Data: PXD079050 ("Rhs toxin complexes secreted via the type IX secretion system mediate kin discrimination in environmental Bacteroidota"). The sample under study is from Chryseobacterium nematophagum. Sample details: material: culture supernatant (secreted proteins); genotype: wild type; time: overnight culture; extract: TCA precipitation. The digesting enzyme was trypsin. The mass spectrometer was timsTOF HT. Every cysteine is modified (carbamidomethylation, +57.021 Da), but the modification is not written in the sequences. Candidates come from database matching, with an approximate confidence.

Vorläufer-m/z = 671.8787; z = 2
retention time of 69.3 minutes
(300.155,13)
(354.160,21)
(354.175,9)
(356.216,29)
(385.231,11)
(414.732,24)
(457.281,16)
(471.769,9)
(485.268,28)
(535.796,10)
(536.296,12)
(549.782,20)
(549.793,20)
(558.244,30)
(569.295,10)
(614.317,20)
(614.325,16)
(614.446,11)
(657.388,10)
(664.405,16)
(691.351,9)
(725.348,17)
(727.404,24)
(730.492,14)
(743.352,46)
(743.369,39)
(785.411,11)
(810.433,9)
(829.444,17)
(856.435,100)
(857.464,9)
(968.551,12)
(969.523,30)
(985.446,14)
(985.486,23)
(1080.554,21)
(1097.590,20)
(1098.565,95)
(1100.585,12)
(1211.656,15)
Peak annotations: {"485.268": "b5", "614.317": "b6 +Q[+0.9840]", "743.352": "b7 +E", "856.435": "b8 +I", "969.523": "b9 +I", "1098.565": "b10 +E", "549.782": "b10^2", "1211.656": "b11 +L", "356.216": "y3-18", "354.175": "b4-18", "725.348": "b7-18", "1080.554": "b10-18", "300.155": "DAI internal"}
ID: GKDAIQ[+0.9840]EIIELL
Assignment confidence: confident
Modified residues: deamidation on Q6 | Elemental formula: C60H103N13O21 | Explained intensity: 51% | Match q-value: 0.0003 | Residues whose order the peaks leave open: G1-I5